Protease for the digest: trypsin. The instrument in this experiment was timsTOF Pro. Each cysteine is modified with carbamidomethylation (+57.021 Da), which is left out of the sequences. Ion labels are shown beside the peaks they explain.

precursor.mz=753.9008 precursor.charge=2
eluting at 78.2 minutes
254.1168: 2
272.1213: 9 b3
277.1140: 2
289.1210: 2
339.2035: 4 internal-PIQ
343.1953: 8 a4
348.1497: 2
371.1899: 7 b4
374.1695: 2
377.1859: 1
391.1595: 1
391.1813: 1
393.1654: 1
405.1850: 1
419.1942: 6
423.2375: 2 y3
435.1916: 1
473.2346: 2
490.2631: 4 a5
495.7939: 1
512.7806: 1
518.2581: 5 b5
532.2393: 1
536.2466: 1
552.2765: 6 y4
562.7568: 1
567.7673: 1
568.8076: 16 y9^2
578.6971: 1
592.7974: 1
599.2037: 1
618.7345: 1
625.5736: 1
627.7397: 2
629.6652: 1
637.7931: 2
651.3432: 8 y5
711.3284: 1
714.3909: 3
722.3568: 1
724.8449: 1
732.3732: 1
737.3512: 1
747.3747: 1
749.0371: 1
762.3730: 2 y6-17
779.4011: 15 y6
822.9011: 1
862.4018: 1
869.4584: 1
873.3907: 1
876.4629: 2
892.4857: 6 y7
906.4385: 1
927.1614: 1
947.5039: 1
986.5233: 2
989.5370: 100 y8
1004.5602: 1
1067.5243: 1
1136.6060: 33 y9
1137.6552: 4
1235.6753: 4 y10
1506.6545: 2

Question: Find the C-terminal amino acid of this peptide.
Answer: R, that is, arginine.

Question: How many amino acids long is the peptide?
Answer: It has 13 residues.

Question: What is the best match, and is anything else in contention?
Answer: EAAVFPIQVEFTR (99%)

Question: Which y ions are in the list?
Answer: y3, y4, y5, y6, y7, y8, y9 and y10.

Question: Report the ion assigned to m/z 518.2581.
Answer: m/z 518.2581: b5, the first 5 residues (EAAVF), charge 1+.

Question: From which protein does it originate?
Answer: Hypoxia up-regulated protein 1 (LOC100380749, A0A1S3RL88, Salmo salar), residues 428 to 440 (other genes whose proteins hold it: 1).

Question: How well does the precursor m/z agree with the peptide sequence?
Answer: The calculated value is m/z 753.9012, and the resulting error is -0.5 ppm.